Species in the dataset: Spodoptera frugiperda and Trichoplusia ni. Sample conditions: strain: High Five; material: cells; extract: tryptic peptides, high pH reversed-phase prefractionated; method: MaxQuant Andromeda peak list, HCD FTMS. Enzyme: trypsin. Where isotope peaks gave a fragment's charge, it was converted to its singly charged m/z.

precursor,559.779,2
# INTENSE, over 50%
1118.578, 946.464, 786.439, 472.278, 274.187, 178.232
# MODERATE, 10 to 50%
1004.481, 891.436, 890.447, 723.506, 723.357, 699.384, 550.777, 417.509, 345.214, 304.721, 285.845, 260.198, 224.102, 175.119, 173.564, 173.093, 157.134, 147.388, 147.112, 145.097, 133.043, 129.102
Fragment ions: 147.112 -> y1 +K; 260.198 -> y2 +I; 472.278 -> y4 +PD; 786.439 -> y7 +SNL; 946.464 -> y8 +C[+57.0215]; 173.093 -> b2 +AT; 129.102 -> y1-18; 145.097 -> a2; 550.777 -> precursor-18^2; 133.043 -> imm(C(cam))
Peptide matches:
1. ATC[+57.0215]SNLPDIK (prob. 99%)
Mods: carbamidomethylation on C3 | Matched intensity: 41% | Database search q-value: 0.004 | Protein match: Uncharacterized protein LOC113496498 (LOC113496498, A0A7E5VTE7) | Location: 25-34 | Species: Trichoplusia ni | Observed mass: 1117.543 Da | Cleavage: one end was not made by the enzyme